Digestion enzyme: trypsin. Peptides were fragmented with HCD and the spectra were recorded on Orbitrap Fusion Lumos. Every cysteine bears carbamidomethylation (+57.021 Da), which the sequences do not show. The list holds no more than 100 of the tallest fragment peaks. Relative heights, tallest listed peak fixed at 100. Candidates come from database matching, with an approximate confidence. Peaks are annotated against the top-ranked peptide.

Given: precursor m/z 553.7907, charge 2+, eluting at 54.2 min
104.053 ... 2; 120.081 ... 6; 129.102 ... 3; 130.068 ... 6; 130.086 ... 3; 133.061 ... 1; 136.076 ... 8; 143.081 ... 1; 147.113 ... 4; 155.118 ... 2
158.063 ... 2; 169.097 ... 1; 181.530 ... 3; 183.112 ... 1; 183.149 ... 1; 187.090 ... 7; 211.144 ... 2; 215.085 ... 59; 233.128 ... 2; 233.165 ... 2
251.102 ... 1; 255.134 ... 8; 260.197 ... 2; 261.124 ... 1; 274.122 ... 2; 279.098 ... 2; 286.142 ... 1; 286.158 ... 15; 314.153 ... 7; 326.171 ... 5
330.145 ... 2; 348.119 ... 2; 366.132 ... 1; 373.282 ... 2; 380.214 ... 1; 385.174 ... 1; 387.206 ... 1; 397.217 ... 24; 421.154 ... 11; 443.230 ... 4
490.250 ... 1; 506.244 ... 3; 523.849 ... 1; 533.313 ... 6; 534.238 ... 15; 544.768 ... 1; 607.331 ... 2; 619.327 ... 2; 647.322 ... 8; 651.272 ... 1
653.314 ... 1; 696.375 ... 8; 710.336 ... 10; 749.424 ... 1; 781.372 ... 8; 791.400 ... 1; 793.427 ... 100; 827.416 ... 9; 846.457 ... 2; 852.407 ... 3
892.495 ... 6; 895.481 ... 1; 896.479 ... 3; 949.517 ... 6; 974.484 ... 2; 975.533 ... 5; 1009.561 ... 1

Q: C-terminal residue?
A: Lysine, symbol K.

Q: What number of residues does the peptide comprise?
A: 9 residues in total.

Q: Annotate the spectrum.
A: Imm-M 104.053; y1-H2O 129.102; a1 130.068; y1-NH3 130.086; Imm-Y 136.076; y1 147.113; b1 158.063; a2 187.090; b2 215.085; int(PY-CO) 233.128; y2 260.197; int(PY) 261.124; int(CI) 274.122; a3 286.158; b3 314.153; y3 373.282; int(CII) 387.206; y6++ 397.217; int(PYC) 421.154; y4 533.313; int(PYCI) 534.238; int(PYCII) 647.322; y5 696.375; y6 793.427; y7 892.495; y8 949.517

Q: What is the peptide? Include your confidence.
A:
* (+26.02)-MGVPYCIIK [85%]

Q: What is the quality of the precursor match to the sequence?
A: Referenced to the computed m/z of 553.7905, the error is +0.4 ppm.

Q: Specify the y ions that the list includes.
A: y1, y2, y3, y4, y5, y6, y7 and y8.